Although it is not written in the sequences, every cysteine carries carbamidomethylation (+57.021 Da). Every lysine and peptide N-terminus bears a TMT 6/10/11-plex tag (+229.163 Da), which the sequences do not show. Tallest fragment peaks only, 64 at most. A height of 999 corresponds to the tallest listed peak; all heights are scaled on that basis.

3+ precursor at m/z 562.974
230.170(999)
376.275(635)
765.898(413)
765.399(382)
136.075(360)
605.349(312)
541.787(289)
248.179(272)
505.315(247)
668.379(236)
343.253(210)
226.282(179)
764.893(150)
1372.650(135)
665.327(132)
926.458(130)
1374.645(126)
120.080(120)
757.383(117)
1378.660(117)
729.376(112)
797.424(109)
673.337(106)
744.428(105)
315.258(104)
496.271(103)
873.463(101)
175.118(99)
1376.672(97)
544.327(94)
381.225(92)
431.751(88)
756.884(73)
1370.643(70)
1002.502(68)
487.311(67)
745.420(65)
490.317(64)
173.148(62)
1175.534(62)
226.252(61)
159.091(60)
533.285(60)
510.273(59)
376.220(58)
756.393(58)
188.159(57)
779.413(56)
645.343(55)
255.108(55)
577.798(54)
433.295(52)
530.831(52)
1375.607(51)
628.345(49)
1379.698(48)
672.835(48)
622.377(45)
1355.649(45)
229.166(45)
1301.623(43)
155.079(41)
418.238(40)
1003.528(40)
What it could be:
#1 IFDREEYEK	0.99
Elemental formula: C71[13C]8H121N15[15N]2O23; Monoisotopic mass: 1685.9030 Da; Bond coverage: 8 of 8; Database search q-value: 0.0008; Residues whose order the peaks leave open: none
Interpreted peaks:
ion	m/z
y1	376.28
y2	505.32
y3	668.38
y4	797.42
y5	926.46
y6(2+)	541.79
y8(2+)	672.84
b1	343.25
b2	490.32
b3	605.35
b4(2+)	381.23
b6(2+)	510.27
y2-H2O	487.31
y4-H2O	779.41
b4-NH3	744.43
b5-NH3	873.46
b6-NH3	1002.50
a1	315.26
imm(F)	120.08
imm(Y)	136.08
tag ion	230.17

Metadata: Sample organism: Homo sapiens. The sample: strain: SaOS-2; material: osteosarcoma cells; tmt mix: MST4 overexpression and empty vector control, three replicates each. Proteins were cut into peptides with trypsin. Instrument and fragmentation method: Orbitrap Fusion, HCD.